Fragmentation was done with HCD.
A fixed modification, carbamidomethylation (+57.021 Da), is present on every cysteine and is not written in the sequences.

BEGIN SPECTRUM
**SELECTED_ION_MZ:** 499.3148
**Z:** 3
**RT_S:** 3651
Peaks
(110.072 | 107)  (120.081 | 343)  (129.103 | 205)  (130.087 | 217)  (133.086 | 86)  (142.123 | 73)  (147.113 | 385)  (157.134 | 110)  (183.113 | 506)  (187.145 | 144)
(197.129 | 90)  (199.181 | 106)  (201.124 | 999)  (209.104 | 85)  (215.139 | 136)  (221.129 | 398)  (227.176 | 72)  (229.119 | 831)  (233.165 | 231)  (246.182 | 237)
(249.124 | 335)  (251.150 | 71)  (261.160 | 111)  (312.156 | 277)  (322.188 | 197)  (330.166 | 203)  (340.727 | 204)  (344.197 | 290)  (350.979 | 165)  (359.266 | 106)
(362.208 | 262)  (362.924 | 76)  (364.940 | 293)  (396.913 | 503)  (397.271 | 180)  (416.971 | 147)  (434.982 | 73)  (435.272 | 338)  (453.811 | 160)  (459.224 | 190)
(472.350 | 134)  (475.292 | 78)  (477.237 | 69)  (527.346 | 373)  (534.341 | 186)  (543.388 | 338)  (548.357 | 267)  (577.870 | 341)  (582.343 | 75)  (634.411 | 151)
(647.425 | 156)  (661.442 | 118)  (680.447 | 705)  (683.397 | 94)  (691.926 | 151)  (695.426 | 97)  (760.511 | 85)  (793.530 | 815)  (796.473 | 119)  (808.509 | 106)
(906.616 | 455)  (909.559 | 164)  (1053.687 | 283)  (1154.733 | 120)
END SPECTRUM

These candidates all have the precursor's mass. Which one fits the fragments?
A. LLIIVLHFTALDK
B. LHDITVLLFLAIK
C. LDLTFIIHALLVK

C, sequence LDLTFIIHALLVK.

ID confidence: 0.99
Identified fragments:
201.12 a2
229.12 b2
793.53 y7
680.45 y6
906.62 y8
221.13 int(TF-CO)
147.11 y1
527.35 y9++
120.08 immonium F
577.87 y10++
435.27 int(IIHA)
543.39 y5
249.12 int(TF)
344.20 int(LTF-H2O)
1053.69 y9
312.16 int(DLT-H2O)
362.21 int(LTF)
246.18 y2
233.17 int(FI-CO)
130.09 y1-NH3
129.10 y1-H2O
340.73 y6++
330.17 int(DLT)
322.19 int(IHA)
397.27 y7++
453.81 y8++
634.41 y11++
691.93 y12++
187.15 int(LT-CO)
215.14 int(LT)
472.35 y4
1154.73 y10
261.16 int(FI)
110.07 immonium H
359.27 y3
199.18 int(II-CO)
197.13 int(LT-H2O)
209.10 int(HA)
475.29 int(LTFI)
227.18 int(II)
251.15 int(IH)
477.24 int(DLTF)